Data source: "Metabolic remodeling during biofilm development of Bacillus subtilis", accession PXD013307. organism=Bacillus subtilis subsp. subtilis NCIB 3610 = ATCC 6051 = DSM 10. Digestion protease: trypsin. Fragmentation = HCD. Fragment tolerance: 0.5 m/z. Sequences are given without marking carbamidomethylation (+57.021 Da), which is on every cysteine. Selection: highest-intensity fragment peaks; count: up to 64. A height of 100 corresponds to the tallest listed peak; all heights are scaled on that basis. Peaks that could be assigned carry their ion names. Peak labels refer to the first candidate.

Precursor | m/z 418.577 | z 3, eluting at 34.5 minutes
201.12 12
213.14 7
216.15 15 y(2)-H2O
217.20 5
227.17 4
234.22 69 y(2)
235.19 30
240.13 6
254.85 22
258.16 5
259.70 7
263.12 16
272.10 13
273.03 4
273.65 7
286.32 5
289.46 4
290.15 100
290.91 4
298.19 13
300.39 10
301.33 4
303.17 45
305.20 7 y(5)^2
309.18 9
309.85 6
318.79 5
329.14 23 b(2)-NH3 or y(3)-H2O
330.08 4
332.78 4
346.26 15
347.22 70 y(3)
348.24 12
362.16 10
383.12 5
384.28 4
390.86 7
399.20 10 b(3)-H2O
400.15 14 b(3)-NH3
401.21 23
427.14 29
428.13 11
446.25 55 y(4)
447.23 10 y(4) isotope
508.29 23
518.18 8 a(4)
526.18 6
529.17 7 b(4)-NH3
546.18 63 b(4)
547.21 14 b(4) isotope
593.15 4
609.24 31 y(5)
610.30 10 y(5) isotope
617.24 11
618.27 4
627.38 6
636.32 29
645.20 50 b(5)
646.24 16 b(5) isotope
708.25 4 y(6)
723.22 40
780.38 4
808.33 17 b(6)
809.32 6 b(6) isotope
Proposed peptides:
1. FK(but)AEVYVLSK | 0.75
2. none of these | 0.25
Measured neutral mass: 1252.709 Da